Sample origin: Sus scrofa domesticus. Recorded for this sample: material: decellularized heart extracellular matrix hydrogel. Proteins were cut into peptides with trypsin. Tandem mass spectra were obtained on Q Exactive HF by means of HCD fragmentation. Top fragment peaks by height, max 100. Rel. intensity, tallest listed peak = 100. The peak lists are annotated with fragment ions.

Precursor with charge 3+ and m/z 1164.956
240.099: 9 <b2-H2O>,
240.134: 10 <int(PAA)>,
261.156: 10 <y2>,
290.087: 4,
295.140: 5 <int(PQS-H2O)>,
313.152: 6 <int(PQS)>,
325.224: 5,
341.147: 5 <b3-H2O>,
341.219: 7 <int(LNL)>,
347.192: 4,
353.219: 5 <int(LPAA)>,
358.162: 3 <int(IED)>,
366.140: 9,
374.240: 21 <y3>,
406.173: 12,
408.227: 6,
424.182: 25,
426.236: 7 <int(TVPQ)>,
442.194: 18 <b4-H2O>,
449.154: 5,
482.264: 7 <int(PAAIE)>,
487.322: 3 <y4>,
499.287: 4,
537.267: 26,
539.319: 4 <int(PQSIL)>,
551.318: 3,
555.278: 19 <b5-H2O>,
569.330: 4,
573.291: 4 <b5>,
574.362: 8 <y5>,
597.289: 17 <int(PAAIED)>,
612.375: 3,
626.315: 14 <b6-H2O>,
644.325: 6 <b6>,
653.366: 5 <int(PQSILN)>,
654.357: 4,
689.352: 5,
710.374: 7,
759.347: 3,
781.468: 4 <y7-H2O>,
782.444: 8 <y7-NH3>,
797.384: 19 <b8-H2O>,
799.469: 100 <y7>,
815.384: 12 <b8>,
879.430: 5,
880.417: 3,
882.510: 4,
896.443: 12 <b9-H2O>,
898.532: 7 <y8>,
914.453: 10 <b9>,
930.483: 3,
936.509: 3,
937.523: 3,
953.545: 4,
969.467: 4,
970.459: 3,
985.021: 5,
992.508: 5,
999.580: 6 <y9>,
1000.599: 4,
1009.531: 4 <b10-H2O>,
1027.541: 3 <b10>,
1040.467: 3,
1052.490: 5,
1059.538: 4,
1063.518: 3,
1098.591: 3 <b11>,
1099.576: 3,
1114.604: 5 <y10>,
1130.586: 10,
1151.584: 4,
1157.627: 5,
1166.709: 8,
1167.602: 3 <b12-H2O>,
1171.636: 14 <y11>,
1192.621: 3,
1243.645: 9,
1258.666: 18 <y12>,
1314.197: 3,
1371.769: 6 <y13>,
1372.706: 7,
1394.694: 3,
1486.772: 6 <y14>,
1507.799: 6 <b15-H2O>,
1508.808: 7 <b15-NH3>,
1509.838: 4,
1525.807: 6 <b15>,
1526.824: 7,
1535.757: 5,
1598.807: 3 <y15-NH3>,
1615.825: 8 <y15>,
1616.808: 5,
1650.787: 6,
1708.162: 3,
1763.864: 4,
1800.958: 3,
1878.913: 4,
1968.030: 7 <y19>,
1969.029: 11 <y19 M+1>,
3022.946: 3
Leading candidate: (cam)-EATTLANGVLASLNLPAAIEDISGDTVPQSILNK
Reliability: 0.60
Other candidates: E(cam)ATTLANGVLASLNLPAAIEDISGDTVPQSILNK (prob. 0.05); anything else (prob. 0.35)
Positional isomers that this scan does not fully resolve.